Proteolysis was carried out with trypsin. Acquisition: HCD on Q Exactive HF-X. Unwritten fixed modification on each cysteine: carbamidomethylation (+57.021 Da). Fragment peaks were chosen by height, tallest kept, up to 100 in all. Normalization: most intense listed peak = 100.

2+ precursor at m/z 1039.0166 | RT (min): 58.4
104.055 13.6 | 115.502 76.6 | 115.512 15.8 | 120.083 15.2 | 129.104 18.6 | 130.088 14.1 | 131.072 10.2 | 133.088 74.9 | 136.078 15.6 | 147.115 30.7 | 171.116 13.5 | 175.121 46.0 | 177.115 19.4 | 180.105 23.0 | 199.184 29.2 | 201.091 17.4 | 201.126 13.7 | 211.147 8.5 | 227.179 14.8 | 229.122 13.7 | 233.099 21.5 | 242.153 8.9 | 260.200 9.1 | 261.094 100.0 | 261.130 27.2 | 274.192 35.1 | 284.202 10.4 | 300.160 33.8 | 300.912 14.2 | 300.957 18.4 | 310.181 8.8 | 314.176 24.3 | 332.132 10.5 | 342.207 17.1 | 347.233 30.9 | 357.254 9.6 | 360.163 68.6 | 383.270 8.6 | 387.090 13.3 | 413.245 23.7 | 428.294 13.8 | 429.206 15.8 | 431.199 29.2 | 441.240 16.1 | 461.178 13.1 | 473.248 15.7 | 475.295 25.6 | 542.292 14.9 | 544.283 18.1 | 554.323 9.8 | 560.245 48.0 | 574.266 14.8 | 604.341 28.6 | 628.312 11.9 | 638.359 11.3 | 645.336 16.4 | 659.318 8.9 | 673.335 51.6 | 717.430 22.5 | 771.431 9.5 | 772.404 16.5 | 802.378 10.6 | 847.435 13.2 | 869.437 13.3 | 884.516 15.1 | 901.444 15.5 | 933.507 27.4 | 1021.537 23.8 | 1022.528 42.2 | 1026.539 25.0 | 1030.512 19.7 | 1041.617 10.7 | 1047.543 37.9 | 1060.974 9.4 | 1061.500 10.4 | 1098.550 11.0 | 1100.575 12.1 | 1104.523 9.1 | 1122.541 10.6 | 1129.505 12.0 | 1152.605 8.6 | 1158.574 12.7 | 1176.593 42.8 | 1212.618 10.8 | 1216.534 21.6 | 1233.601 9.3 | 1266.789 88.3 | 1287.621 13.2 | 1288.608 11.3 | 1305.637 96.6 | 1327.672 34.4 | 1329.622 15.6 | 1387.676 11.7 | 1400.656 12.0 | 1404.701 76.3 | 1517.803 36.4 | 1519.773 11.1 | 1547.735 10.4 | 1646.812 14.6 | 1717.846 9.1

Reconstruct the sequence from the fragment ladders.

For precursor m/z 1039.0166 and charge 2+: neutral mass 2076.019 Da.

y ions in order from the C-terminus, measured from water plus a proton (19.018):
y1 147.115: +128.097 = K
y2 260.200: +113.085 = L/I
y3 347.233: +87.033 = S
y4 475.295: +128.062 = Q
y5 604.341: +129.046 = E
y6 717.430: +113.089 = L/I
y8 933.507: +216.077 = possibly D + T, or E + S (order not shown)
y9 1047.543: +114.036 = N
y10 1176.593: +129.050 = E
y11 1305.637: +129.044 = E
y12 1404.701: +99.064 = V
y13 1517.803: +113.102 = L/I
Last y ion to MH+: 559.22 = an unresolved gap

From the N-terminus, the b series, with one proton (1.007) as its origin:
b2 261.094: +260.087 = possibly E + M (order not shown)
b3 360.163: +99.069 = V
b4 431.199: +71.036 = A
b5 560.245: +129.046 = E
b6 673.335: +113.090 = L/I
b7 772.404: +99.069 = V
b8 901.444: +129.040 = E

So far the sequence reads {260.087}VAELVEEN{216.077}LEQSLK, with masses in place of the unread parts. L = Leu or Ile.

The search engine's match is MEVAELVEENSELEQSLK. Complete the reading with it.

260.087 = ME (calculated 260.083)
216.077 = SE (calculated 216.075)
Peptide mass: 2075.993 Da (calculated).

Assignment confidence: 0.99
Peak identities:
147.115 → y1
260.200 → y2
347.233 → y3
475.295 → y4
604.341 → y5
717.430 → y6
933.507 → y8
1047.543 → y9
1176.593 → y10
1305.637 → y11
1404.701 → y12
1517.803 → y13
1646.812 → y14
1717.846 → y15
261.094 → b2
360.163 → b3
431.199 → b4
560.245 → b5
673.335 → b6
772.404 → b7
901.444 → b8
129.104 → y1-H2O
130.088 → y1-NH3
1030.512 → y9-NH3
1158.574 → y10-H2O
1287.621 → y11-H2O
1288.608 → y11-NH3
1387.676 → y12-NH3
233.099 → a2
645.336 → a6
300.160 → internal EVA
314.176 → internal AEL
342.207 → internal ELV
413.245 → internal VAEL
429.206 → internal EVAE
104.055 → imm. M